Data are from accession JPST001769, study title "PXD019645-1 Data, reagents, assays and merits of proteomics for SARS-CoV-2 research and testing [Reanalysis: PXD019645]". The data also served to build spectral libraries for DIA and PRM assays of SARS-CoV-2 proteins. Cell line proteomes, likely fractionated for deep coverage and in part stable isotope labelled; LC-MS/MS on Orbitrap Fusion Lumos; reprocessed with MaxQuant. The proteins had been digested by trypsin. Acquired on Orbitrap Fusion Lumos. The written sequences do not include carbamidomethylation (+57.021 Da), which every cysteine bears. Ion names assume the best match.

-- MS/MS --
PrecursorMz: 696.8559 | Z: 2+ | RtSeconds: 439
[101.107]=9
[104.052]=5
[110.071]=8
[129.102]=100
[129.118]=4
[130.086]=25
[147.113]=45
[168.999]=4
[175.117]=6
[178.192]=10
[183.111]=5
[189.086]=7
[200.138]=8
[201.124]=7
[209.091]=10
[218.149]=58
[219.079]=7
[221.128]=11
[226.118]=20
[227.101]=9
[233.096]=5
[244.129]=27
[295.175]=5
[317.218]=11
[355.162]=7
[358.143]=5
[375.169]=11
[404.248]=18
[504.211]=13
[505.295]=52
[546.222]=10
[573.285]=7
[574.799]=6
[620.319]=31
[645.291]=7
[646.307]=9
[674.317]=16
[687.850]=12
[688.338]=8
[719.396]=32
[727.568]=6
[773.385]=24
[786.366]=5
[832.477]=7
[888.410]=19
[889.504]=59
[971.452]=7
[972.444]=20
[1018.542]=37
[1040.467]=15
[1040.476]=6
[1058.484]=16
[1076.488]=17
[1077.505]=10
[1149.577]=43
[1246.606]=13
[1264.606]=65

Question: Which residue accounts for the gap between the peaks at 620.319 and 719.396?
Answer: Between the peaks lies a gap of 99.077, matching valine (V), for which the residue mass is 99.068.

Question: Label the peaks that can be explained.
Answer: y1 at 147.113 | y2 at 218.149 | y3 at 317.218 | y4 at 404.248 | y5 at 505.295 | y6 at 620.319 | y7 at 719.396 | y8 at 832.477 | y9 at 889.504 | y10 at 1018.542 | y11 at 1149.577 | y12 at 1264.606 | b2 at 244.129 | b3 at 375.169 | b4 at 504.211 | b6 at 674.317 | b7 at 773.385 | b8 at 888.410 | b10 at 1076.488 | b12 at 1246.606 | y1-H2O at 129.102 | y1-NH3 at 130.086 | y2-H2O at 200.138 | y2-NH3 at 201.124 | b2-H2O at 226.118 | b2-NH3 at 227.101 | b3-NH3 at 358.143 | b9-H2O at 971.452 | b9-NH3 at 972.444 | b10-H2O at 1058.484 | a1 at 101.107 | prec-H2O++ at 687.850 | prec-NH3++ at 688.338 | int. TS at 189.086 | imm(M) at 104.052

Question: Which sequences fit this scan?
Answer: KDMEGLVDTSVAK (very high, 99%)